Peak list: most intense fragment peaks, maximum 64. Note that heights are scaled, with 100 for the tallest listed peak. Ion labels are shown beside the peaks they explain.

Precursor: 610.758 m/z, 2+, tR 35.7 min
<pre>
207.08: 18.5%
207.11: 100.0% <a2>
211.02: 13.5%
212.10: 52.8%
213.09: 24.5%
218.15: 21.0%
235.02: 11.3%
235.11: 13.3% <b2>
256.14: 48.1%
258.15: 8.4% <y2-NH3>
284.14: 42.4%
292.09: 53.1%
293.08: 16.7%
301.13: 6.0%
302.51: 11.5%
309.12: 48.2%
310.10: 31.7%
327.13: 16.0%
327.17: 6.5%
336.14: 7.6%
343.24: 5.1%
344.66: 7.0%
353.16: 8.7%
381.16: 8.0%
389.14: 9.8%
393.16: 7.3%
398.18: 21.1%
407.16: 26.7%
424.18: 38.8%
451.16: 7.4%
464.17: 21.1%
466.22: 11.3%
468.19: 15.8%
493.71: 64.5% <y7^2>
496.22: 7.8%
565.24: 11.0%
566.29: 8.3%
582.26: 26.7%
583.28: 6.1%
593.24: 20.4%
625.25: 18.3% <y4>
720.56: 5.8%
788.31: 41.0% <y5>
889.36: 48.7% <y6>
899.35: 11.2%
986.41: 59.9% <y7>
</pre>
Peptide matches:
  SFPTYC[Cysteinyl]QQK [probable]
Formula: C52H77N13O17S2; Calculated monoisotopic mass: 1219.5002 Da; Share of listed intensity explained: 33%; Cleavages seen: 4 of 8; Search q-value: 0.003; Stretches of unproven order: S1-F2, C6-K9

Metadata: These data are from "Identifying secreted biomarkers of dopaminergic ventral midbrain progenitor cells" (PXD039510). Sampled organism(s): Homo sapiens. Proteolysis: trypsin. Peptide fragmentation: HCD.